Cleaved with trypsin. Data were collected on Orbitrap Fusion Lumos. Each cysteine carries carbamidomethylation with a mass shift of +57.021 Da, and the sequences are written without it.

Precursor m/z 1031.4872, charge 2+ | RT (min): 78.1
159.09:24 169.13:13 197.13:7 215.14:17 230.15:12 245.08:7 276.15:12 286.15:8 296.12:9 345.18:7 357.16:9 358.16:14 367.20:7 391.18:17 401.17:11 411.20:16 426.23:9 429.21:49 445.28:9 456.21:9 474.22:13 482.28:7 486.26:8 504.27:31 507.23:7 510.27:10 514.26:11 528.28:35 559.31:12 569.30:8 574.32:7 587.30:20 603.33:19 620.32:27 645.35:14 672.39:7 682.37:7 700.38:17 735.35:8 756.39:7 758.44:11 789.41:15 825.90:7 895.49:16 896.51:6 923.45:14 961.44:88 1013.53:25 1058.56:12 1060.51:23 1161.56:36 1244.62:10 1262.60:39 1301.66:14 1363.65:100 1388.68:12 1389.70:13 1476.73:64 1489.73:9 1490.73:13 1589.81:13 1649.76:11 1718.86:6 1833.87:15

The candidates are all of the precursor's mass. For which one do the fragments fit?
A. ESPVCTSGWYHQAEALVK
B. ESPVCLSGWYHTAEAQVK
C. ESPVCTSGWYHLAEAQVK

It's C: ESPVCTSGWYHLAEAQVK.

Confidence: very high, 99%
Peak assignments:
y4	445.28
y5	574.32
y6	645.35
y7	758.44
y8	895.49
y9	1058.56
y10	1244.62
y11	1301.66
y12	1388.68
y13	1489.73
y14	1649.76
y16^2	923.45
b3-18	296.12
imm. W	159.09
y13 isotope	1490.73